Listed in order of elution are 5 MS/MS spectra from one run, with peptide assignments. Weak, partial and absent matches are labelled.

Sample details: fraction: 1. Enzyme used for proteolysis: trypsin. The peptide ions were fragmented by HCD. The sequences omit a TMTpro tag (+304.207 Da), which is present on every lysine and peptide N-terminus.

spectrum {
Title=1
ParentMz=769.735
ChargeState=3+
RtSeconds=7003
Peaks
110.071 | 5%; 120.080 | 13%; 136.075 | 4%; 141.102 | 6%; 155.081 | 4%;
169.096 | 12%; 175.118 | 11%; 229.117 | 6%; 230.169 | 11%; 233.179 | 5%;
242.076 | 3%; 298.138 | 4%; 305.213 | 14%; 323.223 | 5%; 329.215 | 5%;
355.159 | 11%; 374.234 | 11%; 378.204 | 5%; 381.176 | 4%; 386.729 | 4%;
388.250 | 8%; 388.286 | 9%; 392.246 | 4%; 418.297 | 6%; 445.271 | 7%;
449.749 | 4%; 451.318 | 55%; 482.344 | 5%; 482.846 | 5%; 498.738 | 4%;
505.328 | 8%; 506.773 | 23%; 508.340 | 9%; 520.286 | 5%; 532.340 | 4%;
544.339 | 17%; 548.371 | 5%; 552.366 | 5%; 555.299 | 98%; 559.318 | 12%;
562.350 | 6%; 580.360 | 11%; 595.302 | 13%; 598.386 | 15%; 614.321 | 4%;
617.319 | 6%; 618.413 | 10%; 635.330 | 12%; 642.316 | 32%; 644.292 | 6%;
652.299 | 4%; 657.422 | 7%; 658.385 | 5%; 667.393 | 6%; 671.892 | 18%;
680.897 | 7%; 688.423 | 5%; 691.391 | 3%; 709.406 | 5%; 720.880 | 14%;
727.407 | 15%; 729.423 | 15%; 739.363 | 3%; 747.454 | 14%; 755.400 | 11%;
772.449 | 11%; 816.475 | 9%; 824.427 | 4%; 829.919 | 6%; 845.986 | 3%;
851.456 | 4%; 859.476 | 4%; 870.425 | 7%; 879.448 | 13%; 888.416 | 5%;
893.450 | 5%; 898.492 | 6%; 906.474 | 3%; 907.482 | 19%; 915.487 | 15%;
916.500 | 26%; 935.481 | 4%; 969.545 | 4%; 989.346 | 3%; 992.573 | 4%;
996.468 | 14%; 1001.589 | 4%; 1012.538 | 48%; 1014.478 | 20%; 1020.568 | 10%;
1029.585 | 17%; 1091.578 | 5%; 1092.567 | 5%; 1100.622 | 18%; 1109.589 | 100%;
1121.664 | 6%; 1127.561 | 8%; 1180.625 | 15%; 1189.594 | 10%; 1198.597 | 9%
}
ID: S(ph)AVLDSGLAPPGEAVTSPVR (very likely, 85%)
Chemical formula: C91[13C]7H165N24[15N]2O35P; Share of listed intensity explained: 57%
Fragment matches: y_1+ +R 175.12, y_5+ 559.32, y_6+ +V 658.39, y_7+ +A 729.42, y_9+ +GE 915.49, y_10+ +P 1012.54, y_10++ 506.77, y_11+ +P 1109.59, y_11++ 555.30, y_12+ +A 1180.63, b_3+ +S(ph)AV 642.32, b_4+ +L 755.40, b_5+ +D 870.43, b_7+ +SG 1014.48, b_8+ +L 1127.56, b_9+ +A 1198.60, y_11-H2O+ 1091.58, y_11-NH3+ 1092.57, y_17-H2O++ 824.43, b_2-H3PO4+ 445.27, b_3-H3PO4+ 544.34, b_4-H3PO4+ 657.42, b_5-H3PO4+ 772.45, b_6-H3PO4+ 859.48, b_7-H3PO4+ 916.50, b_7-H2O+ 996.47, b_8-H3PO4+ 1029.59, b_9-H3PO4+ 1100.62, a_3+ 614.32, a_4+ 727.41, internal AP-CO 141.10, internal PG 155.08, internal AP 169.10, internal LD 229.12, internal PGEA 355.16, internal PPGE 381.18, cleaved tag 305.21

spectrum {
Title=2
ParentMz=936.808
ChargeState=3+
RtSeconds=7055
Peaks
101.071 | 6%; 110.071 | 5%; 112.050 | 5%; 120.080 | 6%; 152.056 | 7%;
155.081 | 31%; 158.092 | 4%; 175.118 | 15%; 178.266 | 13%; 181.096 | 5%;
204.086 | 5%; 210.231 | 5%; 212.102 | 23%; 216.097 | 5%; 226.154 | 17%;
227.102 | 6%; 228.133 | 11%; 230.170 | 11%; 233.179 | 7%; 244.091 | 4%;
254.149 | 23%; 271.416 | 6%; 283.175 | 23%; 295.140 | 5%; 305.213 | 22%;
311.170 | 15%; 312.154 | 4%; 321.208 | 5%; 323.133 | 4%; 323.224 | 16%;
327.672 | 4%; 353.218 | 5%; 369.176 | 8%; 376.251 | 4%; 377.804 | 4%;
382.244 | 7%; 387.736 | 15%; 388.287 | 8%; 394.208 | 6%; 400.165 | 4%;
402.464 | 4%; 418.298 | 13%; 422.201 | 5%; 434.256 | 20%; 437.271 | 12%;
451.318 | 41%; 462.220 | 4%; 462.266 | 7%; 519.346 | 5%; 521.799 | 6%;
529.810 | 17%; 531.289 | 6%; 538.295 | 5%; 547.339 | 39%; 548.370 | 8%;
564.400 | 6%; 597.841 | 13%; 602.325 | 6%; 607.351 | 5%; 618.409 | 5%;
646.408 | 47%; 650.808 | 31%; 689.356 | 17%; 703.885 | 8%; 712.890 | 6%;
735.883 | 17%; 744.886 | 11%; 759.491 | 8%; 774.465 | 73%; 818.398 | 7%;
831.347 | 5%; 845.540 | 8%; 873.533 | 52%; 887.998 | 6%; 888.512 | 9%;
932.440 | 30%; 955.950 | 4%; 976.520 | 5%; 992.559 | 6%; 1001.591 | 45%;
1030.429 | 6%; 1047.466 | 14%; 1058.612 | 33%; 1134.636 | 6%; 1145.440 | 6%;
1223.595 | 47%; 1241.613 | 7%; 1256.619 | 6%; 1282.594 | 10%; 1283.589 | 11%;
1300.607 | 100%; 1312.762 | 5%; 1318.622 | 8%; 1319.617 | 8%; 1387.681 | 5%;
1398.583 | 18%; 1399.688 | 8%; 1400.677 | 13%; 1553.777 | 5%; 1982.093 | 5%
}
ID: ELVQVQGPGVVPGVDNESAS(ph)SSIR (very likely, 90%)
Chemical formula: C110[13C]7H196N31[15N]2O44P; Share of listed intensity explained: 57%
Fragment matches: y_1+ +R 175.12, y_4+ +SSI 462.27, y_10+ 1145.44, y_13+ +PGV 1398.58, b_1+ +E 434.26, b_2+ +L 547.34, b_3+ +V 646.41, b_4+ +Q 774.47, b_5+ +V 873.53, b_6+ +Q 1001.59, b_7+ +G 1058.61, y_1-NH3+ 158.09, y_5-H3PO4+ 531.29, y_6-H3PO4+ 602.33, y_7-H3PO4+ 689.36, y_8-H3PO4+ 818.40, y_9-H3PO4+ 932.44, y_10-H3PO4+ 1047.47, y_13-H3PO4+ 1300.61, y_13-H3PO4++ 650.81, y_14-H3PO4+ 1399.69, a_2+ 519.35, a_3+ 618.41, a_5+ 845.54, internal GP 155.08, internal GPG 212.10, internal NE-CO 216.10, internal VQ 228.13, internal NE 244.09, internal PGV 254.15, internal GPGV 311.17, internal PGVV 353.22, internal PGVD 369.18, imm. Q 101.07, cleaved tag 305.21

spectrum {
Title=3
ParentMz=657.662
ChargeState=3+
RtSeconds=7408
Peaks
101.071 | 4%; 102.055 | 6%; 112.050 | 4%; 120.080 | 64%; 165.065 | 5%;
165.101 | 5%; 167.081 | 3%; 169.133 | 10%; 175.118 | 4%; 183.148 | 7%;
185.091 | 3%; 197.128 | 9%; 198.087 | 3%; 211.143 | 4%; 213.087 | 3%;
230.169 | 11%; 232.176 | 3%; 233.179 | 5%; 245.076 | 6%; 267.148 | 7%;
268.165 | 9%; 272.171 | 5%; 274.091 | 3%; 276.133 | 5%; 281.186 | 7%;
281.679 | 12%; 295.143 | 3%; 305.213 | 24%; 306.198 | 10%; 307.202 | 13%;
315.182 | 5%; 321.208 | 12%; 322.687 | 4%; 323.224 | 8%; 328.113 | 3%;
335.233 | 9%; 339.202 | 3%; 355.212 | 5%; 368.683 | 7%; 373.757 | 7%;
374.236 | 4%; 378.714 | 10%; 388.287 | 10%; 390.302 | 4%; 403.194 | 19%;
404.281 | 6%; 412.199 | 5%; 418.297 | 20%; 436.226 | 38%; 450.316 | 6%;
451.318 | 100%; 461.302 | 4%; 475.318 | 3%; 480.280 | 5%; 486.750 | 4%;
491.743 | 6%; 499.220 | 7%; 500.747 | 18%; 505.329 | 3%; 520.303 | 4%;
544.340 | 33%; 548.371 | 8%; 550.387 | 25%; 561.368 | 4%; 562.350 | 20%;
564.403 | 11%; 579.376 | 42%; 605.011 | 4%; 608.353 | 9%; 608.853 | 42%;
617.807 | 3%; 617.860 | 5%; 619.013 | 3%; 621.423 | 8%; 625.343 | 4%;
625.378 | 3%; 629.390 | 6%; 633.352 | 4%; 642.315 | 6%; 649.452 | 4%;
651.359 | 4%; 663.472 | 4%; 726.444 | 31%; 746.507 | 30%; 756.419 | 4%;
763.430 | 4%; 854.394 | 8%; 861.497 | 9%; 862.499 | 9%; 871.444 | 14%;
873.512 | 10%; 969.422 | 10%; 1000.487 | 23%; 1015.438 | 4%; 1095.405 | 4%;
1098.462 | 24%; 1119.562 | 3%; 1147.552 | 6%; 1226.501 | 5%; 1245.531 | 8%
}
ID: LGS(ph)PDDEFFQK (near certain, 99%)
Chemical formula: C74[13C]14H134N15[15N]4O29P; Share of listed intensity explained: 49%
Fragment matches: y_1+ +K 451.32, y_2+ +Q 579.38, y_3+ +F 726.44, y_4+ +F 873.51, b_1+ +L 418.30, b_2+ +G 475.32, b_3+ +S(ph) 642.32, b_5+ +PD 854.39, b_6+ +D 969.42, b_7+ +E 1098.46, b_8+ +F 1245.53, y_2-H2O+ 561.37, y_2-NH3+ 562.35, y_2-NH3++ 281.68, y_3-NH3++ 355.21, b_3-H3PO4+ 544.34, b_5-H3PO4+ 756.42, b_6-H3PO4+ 871.44, b_7-H3PO4+ 1000.49, b_8-H3PO4+ 1147.55, a_1+ 390.30, internal PD-CO 185.09, internal PD 213.09, internal DE 245.08, internal FF-CO 267.15, internal FQ 276.13, internal FF 295.14, internal PDD 328.11, imm. Q 101.07, imm. E 102.06, imm. F 120.08, cleaved tag 305.21

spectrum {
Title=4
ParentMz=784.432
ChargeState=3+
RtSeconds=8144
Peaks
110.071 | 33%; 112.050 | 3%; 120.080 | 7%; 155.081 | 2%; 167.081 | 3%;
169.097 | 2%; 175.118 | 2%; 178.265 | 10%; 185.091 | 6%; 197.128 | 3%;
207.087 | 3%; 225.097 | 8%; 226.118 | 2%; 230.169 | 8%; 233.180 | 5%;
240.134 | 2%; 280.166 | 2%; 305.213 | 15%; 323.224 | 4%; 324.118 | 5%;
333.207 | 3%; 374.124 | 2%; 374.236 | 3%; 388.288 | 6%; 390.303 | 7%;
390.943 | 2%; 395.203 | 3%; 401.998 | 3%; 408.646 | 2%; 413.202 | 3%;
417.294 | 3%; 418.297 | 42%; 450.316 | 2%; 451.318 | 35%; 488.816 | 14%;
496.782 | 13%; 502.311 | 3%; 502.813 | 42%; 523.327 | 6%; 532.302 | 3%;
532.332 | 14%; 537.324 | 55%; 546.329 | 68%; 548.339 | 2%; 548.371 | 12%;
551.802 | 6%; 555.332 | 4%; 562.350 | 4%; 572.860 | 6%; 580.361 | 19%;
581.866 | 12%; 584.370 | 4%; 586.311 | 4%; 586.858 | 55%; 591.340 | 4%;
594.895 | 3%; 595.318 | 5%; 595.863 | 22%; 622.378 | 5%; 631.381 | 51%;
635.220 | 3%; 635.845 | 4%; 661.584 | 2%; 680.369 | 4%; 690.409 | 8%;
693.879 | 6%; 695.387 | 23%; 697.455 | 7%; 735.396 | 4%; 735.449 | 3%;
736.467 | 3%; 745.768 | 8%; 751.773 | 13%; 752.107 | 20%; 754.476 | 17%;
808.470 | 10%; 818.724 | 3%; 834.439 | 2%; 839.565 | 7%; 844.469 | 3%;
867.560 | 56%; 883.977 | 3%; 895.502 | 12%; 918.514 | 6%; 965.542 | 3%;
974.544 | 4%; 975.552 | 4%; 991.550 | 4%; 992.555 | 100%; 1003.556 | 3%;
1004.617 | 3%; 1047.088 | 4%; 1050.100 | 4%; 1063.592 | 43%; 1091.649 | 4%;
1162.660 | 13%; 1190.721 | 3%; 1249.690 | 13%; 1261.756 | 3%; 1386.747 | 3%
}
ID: LPS(ph)LGLHSVAPSIDEK (very likely, 90%)
Chemical formula: C90[13C]14H174N21[15N]4O33P; Share of listed intensity explained: 70%
Fragment matches: y_1+ +K 451.32, y_2+ +E 580.36, y_3+ +D 695.39, y_4+ +I 808.47, y_5+ +S 895.50, y_6+ +P 992.56, y_6++ 496.78, y_7+ +A 1063.59, y_7++ 532.30, y_8+ +V 1162.66, y_9+ +S 1249.69, y_10+ +H 1386.75, y_10++ 693.88, b_1+ +L 418.30, b_6+ 965.54, b_7++ +H 551.80, b_8++ +S 595.32, b_10++ +VA 680.37, y_2-H2O+ 562.35, y_6-H2O+ 974.54, y_15-H3PO4++ 918.51, b_3-H3PO4+ 584.37, b_4-H3PO4+ 697.46, b_5-H3PO4+ 754.48, b_5-H2O+ 834.44, b_6-H3PO4+ 867.56, b_7-H3PO4+ 1004.62, b_7-H3PO4++ 502.81, b_8-H3PO4+ 1091.65, b_8-H3PO4++ 546.33, b_8-H2O++ 586.31, b_9-H3PO4+ 1190.72, b_9-H3PO4++ 595.86, b_9-H2O++ 635.85, b_10-H3PO4+ 1261.76, b_10-H3PO4++ 631.38, a_1+ 390.30, precursor-H3PO4+++ 751.77, internal PS-H2O 167.08, internal AP 169.10, internal PS 185.09, internal HS-H2O 207.09, internal HS 225.10, internal GLHS 395.20, internal PSID 413.20, imm. H 110.07, cleaved tag 305.21, precursor-H3PO4+++ M+1 752.11, y_6-H2O+ M+1 975.55

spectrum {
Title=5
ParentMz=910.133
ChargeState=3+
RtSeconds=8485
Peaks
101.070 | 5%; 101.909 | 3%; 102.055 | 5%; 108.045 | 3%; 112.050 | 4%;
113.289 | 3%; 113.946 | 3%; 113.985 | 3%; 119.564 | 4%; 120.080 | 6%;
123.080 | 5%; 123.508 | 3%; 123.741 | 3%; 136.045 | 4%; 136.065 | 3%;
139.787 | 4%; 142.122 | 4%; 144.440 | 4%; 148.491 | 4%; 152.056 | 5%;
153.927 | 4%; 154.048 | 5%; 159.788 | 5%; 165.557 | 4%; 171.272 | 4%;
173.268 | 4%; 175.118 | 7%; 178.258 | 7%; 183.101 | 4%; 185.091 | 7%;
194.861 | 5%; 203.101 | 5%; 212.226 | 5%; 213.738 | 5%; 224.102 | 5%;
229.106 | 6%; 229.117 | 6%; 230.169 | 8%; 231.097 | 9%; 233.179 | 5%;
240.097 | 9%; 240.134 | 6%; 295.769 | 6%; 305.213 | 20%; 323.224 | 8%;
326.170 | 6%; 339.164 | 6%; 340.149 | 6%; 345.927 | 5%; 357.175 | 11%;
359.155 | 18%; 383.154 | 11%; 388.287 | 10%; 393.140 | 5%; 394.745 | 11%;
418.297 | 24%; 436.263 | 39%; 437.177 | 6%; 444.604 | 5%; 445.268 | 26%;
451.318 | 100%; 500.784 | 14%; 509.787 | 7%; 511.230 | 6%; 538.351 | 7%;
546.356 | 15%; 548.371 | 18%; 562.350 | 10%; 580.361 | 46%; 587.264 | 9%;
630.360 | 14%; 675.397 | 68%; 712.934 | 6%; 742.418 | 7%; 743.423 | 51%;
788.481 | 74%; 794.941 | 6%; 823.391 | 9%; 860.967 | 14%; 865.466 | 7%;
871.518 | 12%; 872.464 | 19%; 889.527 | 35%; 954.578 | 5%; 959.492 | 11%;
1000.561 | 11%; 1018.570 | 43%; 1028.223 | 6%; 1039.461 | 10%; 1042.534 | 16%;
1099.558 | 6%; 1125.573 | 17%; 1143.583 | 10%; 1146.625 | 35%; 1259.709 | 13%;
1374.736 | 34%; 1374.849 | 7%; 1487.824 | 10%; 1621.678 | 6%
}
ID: IQEITEQLDITTS(ph)EYEK (toss-up, 55%) / IQEITEQLDITT(ph)SEYEK (toss-up, 40%)
The peaks do not settle the modification site.
Fragment matches (top candidate): y_1+ +K 451.32, y_2+ +E 580.36, y_3+ +Y 743.42, y_4+ +E 872.46, y_5+ +S(ph) 1039.46, b_1+ +I 418.30, b_2+ +Q 546.36, b_3+ +E 675.40, b_4+ +I 788.48, b_5+ +T 889.53, b_6+ +E 1018.57, b_7+ +Q 1146.63, b_8+ +L 1259.71, b_9+ +D 1374.74, b_10+ +I 1487.82, y_2-H2O+ 562.35, y_5-H2O++ 511.23, y_6-H3PO4+ 1042.53, y_7-H3PO4+ 1143.58, b_5-H2O+ 871.52, b_6-H2O+ 1000.56, internal TT-H2O 185.09, internal TT 203.10, internal LD 229.12, internal TE 231.10, internal QLD 357.18, internal TEQ 359.16, imm. Q 101.07, imm. E 102.06, cleaved tag 305.21